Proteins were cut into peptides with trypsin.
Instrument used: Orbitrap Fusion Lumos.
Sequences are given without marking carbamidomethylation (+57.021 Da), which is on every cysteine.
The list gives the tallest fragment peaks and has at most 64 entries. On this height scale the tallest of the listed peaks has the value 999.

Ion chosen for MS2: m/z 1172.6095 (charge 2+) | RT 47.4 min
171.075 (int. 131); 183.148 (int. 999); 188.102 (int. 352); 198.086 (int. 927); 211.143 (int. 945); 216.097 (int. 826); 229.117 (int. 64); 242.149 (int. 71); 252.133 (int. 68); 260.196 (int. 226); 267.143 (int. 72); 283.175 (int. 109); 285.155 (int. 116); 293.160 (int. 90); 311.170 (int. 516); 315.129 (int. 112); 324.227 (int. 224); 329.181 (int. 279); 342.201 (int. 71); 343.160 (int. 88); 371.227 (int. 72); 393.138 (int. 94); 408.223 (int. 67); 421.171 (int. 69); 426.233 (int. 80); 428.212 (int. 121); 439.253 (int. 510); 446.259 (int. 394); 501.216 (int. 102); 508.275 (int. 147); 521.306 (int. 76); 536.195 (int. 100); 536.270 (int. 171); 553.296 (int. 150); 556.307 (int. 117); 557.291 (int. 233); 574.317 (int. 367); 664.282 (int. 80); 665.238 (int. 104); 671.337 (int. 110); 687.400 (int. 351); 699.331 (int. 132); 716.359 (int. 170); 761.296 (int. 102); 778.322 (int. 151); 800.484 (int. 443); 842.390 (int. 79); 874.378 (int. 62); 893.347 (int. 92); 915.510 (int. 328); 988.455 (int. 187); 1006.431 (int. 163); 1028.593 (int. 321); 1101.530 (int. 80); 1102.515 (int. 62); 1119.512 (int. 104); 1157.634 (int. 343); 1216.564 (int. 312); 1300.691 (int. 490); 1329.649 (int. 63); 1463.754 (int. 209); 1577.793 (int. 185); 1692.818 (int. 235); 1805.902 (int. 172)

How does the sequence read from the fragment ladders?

Precursor record: m/z 1172.6095 | charge 2+ | neutral mass 2343.204 Da.

We read the y series from the C-terminus, starting from water plus a proton (19.018):
y2 260.196: +241.178 = a gap that may be K + L/I (this step gives no order)
y 446.259: +186.063 = a gap that may be W, or A + D, or E + G (this step gives no order)
y 574.317: +128.058 = Q
y 687.400: +113.083 = L/I
y 800.484: +113.084 = L/I
y 915.510: +115.026 = D
y 1028.593: +113.083 = L/I
y 1157.634: +129.041 = E
y 1300.691: +143.057 = E(+14.02)
y 1463.754: +163.063 = Y
y 1577.793: +114.039 = N
y 1692.818: +115.025 = D
y 1805.902: +113.084 = L/I
Last y ion to whole peptide (MH+): 538.31 = a gap of unknown composition

b ladder (N-terminus first), start = proton (1.007):
b2 216.097: +215.090 = a gap that may be N + T, or Q + S (this step gives no order)
b3 329.181: +113.084 = L/I
b4 426.233: +97.052 = P

Joining the ladders at b 426.233 and y 1805.902: 113.08 = L/I

These steps get as far as <gap 215.090>LPLLDNYE(+14.02)ELDLLQ<gap 186.063><gap 241.178>, leaving the gaps open. Leu and Ile weigh the same, so both are written L.

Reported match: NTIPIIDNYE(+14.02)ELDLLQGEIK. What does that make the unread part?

215.090 Da is NT, whose residues add up to 215.091.
186.063 Da is GE, whose residues add up to 186.064.
241.178 Da is IK, whose residues add up to 241.179.
Peptide mass: 2343.221 Da (calculated).

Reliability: 0.90
Assigned peaks: IP-CO internal at 183.148, a2 at 188.102, b2-H2O at 198.086, IP internal at 211.143, b2 at 216.097, ID internal at 229.117, LQ internal at 242.149, y2 at 260.196, b3-H2O at 311.170, QGE internal at 315.129, IPI internal at 324.227, b3 at 329.181, IID internal at 342.201, IDN internal at 343.160, y3-H2O at 371.227, DNY internal at 393.138, b4-H2O at 408.223, NYE(+14.02) internal at 421.171, b4 at 426.233, LQGE internal at 428.212, PIID internal at 439.253, y4 at 446.259, E(+14.02)ELD internal at 501.216, b5-H2O at 521.306, DNYE(+14.02) internal at 536.195, PIIDN internal at 553.296, y5-H2O at 556.307, y5-NH3 at 557.291, y5 at 574.317, y6 at 687.400, PIIDNY internal at 716.359, y7 at 800.484, y8 at 915.510, y9 at 1028.593, y10 at 1157.634, y11 at 1300.691, y12 at 1463.754, y13 at 1577.793, y14 at 1692.818, y15 at 1805.902